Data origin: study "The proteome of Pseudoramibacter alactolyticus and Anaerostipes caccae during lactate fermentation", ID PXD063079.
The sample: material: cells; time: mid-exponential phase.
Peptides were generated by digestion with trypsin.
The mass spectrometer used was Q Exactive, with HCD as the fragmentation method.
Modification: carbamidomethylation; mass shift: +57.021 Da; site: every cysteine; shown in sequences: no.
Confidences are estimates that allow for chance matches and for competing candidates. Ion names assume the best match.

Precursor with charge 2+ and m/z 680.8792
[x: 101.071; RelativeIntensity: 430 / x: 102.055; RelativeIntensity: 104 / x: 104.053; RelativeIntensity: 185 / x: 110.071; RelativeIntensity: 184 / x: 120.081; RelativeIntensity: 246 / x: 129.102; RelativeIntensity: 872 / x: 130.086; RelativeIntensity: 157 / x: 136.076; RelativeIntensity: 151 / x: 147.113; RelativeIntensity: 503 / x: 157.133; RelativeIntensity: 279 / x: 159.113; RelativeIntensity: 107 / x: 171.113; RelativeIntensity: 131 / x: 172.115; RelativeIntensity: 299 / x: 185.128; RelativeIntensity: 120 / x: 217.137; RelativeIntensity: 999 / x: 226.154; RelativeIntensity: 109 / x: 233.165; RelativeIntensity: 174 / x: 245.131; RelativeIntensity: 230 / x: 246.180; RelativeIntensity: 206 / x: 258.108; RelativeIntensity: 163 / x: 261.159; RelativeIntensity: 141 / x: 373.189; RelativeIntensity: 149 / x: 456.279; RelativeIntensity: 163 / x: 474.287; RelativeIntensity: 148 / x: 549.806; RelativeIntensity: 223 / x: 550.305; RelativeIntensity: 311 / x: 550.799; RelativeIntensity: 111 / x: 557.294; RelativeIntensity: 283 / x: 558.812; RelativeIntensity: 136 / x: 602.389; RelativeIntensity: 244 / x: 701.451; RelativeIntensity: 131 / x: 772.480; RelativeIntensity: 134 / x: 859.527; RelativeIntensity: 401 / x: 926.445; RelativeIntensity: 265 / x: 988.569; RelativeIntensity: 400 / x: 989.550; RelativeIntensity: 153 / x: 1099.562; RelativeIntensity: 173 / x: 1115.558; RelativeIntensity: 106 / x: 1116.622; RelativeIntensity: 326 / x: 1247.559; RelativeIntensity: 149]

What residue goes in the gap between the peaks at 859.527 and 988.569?
The residue mass of glutamate (E) is 129.043, which matches the gap of 129.042.

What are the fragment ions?
- y1, 147.113
- y2, 246.180
- y4, 474.287
- y5, 602.389
- y6, 701.451
- y7, 772.480
- y8, 859.527
- y9, 988.569
- y10, 1116.622
- y10²⁺, 558.812
- b2, 245.131
- b3, 373.189
- b10, 1115.558
- y1-H2O, 129.102
- y1-NH3, 130.086
- y4-H2O, 456.279
- y10-H2O²⁺, 549.806
- y10-NH3²⁺, 550.305
- a2, 217.137
- internal AV, 171.113
- internal QE, 258.108
- immonium Q, 101.071
- immonium E, 102.055
- immonium M, 104.053

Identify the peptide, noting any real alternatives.
MIQESAVKDIVK - high

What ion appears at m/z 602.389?
Identity of m/z 602.389: y5 - the last 5 residues (KDIVK), charge 1+.

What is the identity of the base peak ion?
The ion at m/z 217.137 is a2, corresponding to the first 2 residues (MI), charge 1+, minus CO.